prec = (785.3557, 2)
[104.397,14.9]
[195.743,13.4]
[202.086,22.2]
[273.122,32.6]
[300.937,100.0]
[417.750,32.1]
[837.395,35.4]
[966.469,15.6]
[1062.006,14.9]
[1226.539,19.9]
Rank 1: SNAANM(ox)QTETETTR
Confidence: fairly high, 90%
Calculated mass: 1568.6737 Da; Cleavages seen: 4 of 13
Annotation:
[104.397,14.9] (?)
[195.743,13.4] (?)
[202.086,22.2] (b2)
[273.122,32.6] (b3)
[300.937,100.0] (?)
[417.750,32.1] (?)
[837.395,35.4] (y7)
[966.469,15.6] (?)
[1062.006,14.9] (?)
[1226.539,19.9] (y10)

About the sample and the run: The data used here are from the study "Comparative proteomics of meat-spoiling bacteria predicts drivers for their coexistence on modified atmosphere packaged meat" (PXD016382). For digestion, trypsin was used. Setup: Q Exactive HF-X, HCD.